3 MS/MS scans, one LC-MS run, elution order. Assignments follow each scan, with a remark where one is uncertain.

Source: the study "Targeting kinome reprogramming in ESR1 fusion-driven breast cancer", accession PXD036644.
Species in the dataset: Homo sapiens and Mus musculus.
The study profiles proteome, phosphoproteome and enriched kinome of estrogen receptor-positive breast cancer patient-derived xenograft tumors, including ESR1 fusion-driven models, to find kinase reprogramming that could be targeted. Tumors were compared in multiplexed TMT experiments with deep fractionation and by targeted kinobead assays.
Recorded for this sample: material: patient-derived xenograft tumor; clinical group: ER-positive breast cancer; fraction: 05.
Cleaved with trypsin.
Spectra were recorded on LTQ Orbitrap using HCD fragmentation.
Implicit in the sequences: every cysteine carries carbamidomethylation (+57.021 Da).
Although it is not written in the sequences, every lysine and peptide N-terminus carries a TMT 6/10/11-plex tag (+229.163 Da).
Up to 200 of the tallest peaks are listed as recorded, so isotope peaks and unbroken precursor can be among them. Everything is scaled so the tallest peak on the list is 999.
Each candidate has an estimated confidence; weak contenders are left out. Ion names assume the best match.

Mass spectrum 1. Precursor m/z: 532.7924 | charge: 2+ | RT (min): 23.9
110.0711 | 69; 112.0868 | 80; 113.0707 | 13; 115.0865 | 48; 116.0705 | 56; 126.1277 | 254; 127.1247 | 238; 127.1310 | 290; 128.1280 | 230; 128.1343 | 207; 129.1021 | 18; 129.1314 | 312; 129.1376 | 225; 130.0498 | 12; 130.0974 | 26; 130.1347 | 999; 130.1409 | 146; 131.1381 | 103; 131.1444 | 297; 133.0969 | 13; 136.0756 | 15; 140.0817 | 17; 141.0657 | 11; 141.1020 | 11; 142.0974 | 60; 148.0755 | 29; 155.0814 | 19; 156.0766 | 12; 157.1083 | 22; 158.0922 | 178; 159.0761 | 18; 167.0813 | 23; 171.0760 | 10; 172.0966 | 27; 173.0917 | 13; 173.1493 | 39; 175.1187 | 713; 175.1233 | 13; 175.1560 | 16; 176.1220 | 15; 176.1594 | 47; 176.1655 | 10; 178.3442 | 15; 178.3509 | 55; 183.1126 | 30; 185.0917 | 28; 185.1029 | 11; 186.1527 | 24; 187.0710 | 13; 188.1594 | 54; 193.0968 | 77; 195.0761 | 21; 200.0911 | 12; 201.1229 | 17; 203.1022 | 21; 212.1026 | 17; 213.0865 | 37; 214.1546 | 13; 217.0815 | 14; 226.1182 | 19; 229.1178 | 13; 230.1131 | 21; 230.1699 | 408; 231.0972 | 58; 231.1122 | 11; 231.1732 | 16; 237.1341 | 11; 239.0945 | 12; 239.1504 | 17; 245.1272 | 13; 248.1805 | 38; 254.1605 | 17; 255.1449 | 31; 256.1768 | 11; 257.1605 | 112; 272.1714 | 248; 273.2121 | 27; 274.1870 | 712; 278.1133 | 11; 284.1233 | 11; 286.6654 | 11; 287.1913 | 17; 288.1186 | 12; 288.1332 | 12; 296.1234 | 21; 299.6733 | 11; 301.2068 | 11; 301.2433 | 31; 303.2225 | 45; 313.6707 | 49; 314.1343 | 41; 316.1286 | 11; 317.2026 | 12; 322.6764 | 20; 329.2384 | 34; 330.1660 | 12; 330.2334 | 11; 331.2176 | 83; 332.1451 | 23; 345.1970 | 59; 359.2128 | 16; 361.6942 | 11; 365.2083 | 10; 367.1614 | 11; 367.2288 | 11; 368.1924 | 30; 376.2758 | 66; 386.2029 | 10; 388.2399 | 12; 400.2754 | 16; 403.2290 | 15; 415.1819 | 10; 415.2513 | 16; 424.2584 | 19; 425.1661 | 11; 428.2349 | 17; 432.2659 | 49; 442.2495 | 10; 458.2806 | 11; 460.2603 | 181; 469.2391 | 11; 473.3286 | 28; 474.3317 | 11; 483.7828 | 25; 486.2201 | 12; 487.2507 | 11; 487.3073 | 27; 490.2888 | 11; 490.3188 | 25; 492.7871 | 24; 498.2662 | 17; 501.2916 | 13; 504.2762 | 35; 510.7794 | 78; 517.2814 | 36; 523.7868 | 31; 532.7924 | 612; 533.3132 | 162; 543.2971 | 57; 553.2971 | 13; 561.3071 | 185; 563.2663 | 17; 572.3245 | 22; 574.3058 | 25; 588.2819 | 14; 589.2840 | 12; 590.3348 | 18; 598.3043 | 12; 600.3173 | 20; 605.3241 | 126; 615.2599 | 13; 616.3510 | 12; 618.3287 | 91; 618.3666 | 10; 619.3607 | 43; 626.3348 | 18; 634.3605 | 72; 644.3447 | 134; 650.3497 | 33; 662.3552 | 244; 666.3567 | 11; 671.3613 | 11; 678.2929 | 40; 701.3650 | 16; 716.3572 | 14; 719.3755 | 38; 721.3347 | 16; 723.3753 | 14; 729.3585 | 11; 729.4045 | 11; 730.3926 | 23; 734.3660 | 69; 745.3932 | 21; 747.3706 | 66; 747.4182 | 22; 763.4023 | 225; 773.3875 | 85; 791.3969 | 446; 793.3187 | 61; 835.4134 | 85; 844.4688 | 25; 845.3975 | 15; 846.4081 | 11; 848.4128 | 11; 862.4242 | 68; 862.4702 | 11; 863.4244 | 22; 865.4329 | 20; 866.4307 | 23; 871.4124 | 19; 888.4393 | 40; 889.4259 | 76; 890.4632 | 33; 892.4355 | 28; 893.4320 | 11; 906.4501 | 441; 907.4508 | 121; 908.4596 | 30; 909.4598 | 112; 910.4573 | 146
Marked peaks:
ion	m/z
y1	175.12
y2	274.19
y3	403.23
y4	504.28
y5	605.32
y6	734.37
b1	331.22
b2	460.26
b3	561.31
b4	662.36
b5	791.40
b6	890.46
y1-H2O	157.11
y1-NH3	158.09
y2-H2O	256.18
y2-NH3	257.16
y3-NH3	386.20
y4-NH3	487.25
y6-H2O	716.36
b2-H2O	442.25
b3-H2O	543.30
b4-H2O	644.34
b5-H2O	773.39
a1	303.22
a2	432.27
a4	634.36
a5	763.40
a6	862.47
p-H2O 2+	523.79
p 2+	532.79
internal TT-H2O	185.09
internal EV-CO	201.12
internal TT	203.10
internal ET-H2O	213.09
internal EV	229.12
internal ET	231.10
internal ETT-H2O	314.13
internal TEV	330.17
internal ETT	332.15
imm R-NH3	112.09
whole tag	230.17
reporter	126.13
reporter	127.12
reporter	127.13
reporter	128.13
reporter	128.13
reporter	129.13
reporter	129.14
reporter	130.13
reporter	130.14
reporter	131.14
reporter	131.14
y1 13C	176.12
whole tag 13C	231.17
Top hit: TETTEVR
Conf.: 98%
Calculated mass: 1063.5712 Da | Explained intensity: 65% | Protein: Ubiquitin-like modifier-activating enzyme 6 (UBA6, A0AVT1) | Organism: Homo sapiens | Measured neutral mass: 1063.570 Da | Order not fixed by the main ion series: none

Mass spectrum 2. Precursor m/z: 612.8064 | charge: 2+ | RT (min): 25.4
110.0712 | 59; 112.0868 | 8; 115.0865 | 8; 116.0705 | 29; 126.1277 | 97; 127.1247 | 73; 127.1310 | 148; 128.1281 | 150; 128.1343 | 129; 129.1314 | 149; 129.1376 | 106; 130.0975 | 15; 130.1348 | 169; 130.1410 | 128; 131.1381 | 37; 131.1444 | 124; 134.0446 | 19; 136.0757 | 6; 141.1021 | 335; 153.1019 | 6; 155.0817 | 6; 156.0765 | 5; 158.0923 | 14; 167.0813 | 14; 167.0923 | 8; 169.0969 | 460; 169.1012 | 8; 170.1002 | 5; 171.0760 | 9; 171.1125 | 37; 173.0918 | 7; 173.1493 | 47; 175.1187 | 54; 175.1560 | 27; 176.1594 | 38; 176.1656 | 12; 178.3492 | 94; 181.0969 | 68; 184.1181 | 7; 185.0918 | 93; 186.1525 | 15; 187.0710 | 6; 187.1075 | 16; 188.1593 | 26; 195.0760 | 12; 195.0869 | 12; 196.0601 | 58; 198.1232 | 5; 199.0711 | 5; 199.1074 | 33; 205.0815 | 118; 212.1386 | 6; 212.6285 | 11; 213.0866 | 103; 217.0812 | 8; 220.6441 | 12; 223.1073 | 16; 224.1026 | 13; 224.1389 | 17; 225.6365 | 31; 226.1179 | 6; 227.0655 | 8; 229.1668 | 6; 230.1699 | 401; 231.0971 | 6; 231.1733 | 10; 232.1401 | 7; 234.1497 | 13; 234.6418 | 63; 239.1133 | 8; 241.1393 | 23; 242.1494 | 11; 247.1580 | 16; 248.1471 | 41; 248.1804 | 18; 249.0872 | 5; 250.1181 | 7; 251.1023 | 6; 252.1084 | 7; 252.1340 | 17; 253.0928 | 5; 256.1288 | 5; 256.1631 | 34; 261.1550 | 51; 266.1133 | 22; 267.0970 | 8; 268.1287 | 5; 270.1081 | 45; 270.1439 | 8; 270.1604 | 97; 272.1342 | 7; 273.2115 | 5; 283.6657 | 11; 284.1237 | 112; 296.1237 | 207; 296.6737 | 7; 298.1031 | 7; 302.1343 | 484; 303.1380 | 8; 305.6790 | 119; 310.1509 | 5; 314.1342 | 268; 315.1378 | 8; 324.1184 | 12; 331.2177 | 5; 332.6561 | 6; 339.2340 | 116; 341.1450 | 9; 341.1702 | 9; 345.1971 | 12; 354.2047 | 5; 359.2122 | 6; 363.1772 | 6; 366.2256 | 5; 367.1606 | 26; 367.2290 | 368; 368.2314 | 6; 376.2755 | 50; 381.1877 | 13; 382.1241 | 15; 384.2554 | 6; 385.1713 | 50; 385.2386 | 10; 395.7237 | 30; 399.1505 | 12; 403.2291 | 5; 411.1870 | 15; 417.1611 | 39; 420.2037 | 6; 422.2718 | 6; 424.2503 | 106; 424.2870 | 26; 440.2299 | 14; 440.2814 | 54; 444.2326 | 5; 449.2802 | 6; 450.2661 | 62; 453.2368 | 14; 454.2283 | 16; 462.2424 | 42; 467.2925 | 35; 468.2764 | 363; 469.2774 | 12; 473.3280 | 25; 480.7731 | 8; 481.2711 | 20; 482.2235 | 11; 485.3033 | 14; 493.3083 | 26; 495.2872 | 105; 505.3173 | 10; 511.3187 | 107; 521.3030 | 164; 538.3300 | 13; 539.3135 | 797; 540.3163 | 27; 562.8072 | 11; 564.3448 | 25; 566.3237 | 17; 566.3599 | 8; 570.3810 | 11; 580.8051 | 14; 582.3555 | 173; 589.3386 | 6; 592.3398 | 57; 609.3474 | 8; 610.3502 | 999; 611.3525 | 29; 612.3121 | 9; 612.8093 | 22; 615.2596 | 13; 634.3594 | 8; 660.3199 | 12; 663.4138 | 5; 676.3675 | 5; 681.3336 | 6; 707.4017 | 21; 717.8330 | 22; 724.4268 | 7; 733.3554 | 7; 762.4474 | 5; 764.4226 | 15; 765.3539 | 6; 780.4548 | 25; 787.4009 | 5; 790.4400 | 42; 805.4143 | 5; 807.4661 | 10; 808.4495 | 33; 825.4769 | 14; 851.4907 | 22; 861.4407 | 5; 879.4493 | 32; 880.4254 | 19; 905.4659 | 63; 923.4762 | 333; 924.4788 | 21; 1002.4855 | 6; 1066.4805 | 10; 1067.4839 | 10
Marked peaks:
ion	m/z
y1	134.04
y2	205.08
y3	302.13
y4	417.16
y6	615.26
b1	367.23
b2	468.28
b3	539.31
b4	610.35
b5	707.40
b5 2+	354.20
b6	808.45
b7	923.48
b7 2+	462.24
y2-H2O	187.07
y3-H2O	284.12
y4-H2O	399.15
b2-H2O	450.27
b3-H2O	521.30
b4-H2O	592.34
b5-H2O 2+	345.20
b6-H2O	790.44
b6-H2O 2+	395.72
b7-H2O	905.47
b7-H2O 2+	453.24
a1	339.23
a2	440.28
a3	511.32
a4	582.36
a6	780.45
p 2+	612.81
internal AP-CO	141.10
internal TA-H2O	155.08
internal AP	169.10
internal PT-CO	171.11
internal TA	173.09
internal PT-H2O	181.10
internal DP-CO	185.09
internal TD-H2O	199.07
internal PT	199.11
internal DP	213.09
internal TD	217.08
internal APT-H2O	252.13
internal APT	270.14
internal PTD-H2O	296.12
internal PTD	314.13
internal APTD	385.17
internal PTDP	411.19
internal PTDPA	482.22
imm H	110.07
whole tag	230.17
reporter	126.13
reporter	127.12
reporter	127.13
reporter	128.13
reporter	128.13
reporter	129.13
reporter	129.14
reporter	130.13
reporter	130.14
reporter	131.14
reporter	131.14
internal AP 13C	170.10
whole tag 13C	231.17
y3 13C	303.14
internal PTD 13C	315.14
b1 13C	368.23
b2 13C	469.28
b3 13C	540.32
b4 13C	611.35
b7 13C	924.48
Top hit: HTAAPTDPAD
Conf.: 99%
Calculated mass: 1223.5985 Da | Explained intensity: 78% | Protein: Proteolipid protein 2 (PLP2, Q04941) | Organism: Homo sapiens | Measured neutral mass: 1223.598 Da | Order not fixed by the main ion series: none

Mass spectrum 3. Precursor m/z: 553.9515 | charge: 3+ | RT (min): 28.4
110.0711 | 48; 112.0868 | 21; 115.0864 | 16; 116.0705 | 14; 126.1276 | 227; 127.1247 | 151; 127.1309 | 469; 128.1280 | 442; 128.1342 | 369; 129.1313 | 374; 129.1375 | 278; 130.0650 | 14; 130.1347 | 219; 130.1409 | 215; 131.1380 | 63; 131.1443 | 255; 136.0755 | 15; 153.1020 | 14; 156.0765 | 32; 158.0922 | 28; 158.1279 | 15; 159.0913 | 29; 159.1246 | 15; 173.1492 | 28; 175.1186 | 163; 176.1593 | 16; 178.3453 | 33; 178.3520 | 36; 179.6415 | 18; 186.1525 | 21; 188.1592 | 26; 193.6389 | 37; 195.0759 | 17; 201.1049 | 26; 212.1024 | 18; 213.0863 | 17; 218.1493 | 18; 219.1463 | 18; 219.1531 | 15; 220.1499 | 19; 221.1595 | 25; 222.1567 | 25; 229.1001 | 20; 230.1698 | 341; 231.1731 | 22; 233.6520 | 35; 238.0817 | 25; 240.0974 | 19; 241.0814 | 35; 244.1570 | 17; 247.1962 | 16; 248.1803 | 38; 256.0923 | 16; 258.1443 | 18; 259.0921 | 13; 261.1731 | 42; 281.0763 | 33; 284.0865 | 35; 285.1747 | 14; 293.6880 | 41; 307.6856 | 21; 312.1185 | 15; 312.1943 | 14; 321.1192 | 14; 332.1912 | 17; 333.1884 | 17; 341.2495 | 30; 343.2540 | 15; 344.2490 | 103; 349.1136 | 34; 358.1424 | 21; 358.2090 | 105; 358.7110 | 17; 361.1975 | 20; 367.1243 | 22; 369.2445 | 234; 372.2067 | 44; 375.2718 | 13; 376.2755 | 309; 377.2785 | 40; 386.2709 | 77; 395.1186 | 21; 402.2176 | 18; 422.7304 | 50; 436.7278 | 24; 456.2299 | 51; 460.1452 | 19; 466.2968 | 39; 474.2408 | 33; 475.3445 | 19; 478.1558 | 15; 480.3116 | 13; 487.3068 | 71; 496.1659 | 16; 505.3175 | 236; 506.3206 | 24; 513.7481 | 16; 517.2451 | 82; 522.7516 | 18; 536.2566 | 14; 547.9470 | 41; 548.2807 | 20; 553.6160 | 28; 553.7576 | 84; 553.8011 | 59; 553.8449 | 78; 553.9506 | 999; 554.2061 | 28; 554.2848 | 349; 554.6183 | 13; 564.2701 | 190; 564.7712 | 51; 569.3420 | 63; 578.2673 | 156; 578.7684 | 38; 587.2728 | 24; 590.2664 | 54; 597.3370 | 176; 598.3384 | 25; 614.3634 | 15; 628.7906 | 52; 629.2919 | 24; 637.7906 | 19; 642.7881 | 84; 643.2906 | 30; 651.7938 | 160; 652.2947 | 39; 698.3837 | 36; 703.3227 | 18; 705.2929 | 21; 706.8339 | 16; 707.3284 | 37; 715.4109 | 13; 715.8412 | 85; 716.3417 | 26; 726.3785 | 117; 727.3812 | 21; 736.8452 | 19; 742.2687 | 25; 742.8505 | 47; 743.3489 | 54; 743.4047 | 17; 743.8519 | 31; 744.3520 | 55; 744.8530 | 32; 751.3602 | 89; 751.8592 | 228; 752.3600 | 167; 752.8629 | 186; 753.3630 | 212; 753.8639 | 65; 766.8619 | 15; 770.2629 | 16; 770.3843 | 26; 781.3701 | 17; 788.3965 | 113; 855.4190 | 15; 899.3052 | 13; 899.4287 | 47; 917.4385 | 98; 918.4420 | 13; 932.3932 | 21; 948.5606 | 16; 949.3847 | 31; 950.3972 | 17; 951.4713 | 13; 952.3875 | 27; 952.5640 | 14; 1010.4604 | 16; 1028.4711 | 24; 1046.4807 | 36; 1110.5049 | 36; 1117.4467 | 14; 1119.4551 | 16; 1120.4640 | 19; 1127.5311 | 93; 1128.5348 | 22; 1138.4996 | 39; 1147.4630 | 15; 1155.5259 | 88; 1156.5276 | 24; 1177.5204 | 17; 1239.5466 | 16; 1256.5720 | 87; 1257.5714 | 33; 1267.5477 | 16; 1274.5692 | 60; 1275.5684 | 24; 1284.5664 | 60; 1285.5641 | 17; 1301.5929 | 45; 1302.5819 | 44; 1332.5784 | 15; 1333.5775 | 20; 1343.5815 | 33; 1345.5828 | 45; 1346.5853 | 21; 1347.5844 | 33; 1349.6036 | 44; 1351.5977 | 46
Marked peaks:
ion	m/z
y1	376.28
y2	505.32
y5	788.40
y6	917.44
y7	1046.48
y8	1177.52
y9	1274.57
y9 2+	637.79
b1	386.27
b1 2+	193.64
b3	614.36
b3 2+	307.69
b4	743.40
b4 2+	372.21
b5 2+	436.73
b7 2+	513.75
b8	1155.53
b8 2+	578.27
b9	1284.57
b9 2+	642.79
y2-H2O	487.31
y2-H2O 2+	244.16
y5-H2O	770.38
y6-H2O	899.43
y7-H2O	1028.47
y9-H2O	1256.57
y9-H2O 2+	628.79
b2-NH3	466.30
b2-NH3 2+	233.65
b3-NH3	597.34
b4-NH3	726.38
b5-NH3	855.42
b8-NH3	1138.50
b9-NH3	1267.55
a4	715.41
a8	1127.53
p-H2O 3+	547.95
p 3+	553.95
internal ED(-18.01)G	284.09
internal PME	358.14
imm R-NH3	112.09
whole tag	230.17
reporter	126.13
reporter	127.12
reporter	127.13
reporter	128.13
reporter	128.13
reporter	129.13
reporter	129.14
reporter	130.13
reporter	130.14
reporter	131.14
reporter	131.14
whole tag 13C	231.17
y1 13C	377.28
y2 13C	506.32
p-H2O 3+ 13C	548.28
p 3+ 13C	554.28
p 3+ 13C2	554.62
b8 2+ 13C	578.77
b3-NH3 13C	598.34
y9-H2O 2+ 13C	629.29
b9 2+ 13C	643.29
b4-NH3 13C	727.38
y6 13C	918.44
a8 13C	1128.53
b8 13C	1156.53
y9-H2O 13C	1257.57
y9 13C	1275.57
b9 13C	1285.56
Top hit: RPMEED(-18.01)GEEK
Conf.: 80%
Competing matches: RPMEEDGE(-18.01)EK (5%)
Measured neutral mass: 1658.833 Da